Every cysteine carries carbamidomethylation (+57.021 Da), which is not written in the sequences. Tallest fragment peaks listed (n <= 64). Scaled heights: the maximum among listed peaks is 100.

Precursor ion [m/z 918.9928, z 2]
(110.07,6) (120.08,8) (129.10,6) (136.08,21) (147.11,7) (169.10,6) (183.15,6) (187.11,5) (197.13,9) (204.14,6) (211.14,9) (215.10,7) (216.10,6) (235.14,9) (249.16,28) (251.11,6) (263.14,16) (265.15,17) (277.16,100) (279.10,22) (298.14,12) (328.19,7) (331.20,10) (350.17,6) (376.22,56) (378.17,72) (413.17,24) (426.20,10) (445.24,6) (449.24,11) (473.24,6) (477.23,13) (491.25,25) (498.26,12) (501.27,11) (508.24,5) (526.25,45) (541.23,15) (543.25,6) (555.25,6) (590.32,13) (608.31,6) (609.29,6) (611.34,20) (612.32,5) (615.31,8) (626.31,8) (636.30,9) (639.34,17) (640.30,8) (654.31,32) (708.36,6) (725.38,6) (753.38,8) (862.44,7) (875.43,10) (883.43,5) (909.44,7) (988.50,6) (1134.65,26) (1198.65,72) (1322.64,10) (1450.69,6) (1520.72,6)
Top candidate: IPAEDIPLLLM(+15.99)NPEAGK (confidence 99%)
Mods: oxidation on M11
Monoisotopic mass: 1835.9703 Da
Precursor mass error: +0.4 ppm
Intensity explained: 32%
Backbone bonds with an ion: 10 of 16
Precursor neutral mass: 1835.971 Da
What each peak is: {"1198.65": "y11", "526.25": "b5", "1134.65": "y11-CH4SO", "413.17": "internal-PAED", "611.34": "a6", "639.34": "b6", "298.14": "internal-PAE", "498.26": "a5", "501.27": "y5", "875.43": "y8", "211.14": "b2", "615.31": "y6", "862.44": "y16++", "147.11": "y1", "988.50": "y9", "183.15": "a2", "204.14": "y2", "129.10": "y1-H2O", "187.11": "y2-NH3", "508.24": "b5-H2O"}

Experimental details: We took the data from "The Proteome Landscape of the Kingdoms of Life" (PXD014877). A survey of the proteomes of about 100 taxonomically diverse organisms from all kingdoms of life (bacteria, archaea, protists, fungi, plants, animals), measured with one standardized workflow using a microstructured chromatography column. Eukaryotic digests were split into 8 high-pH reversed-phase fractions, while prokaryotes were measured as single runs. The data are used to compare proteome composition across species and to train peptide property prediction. Sample conditions: organism: Gallus gallus; fraction: high-pH fraction 7. Proteins were cut into peptides with trypsin. Acquired on Q Exactive with HCD.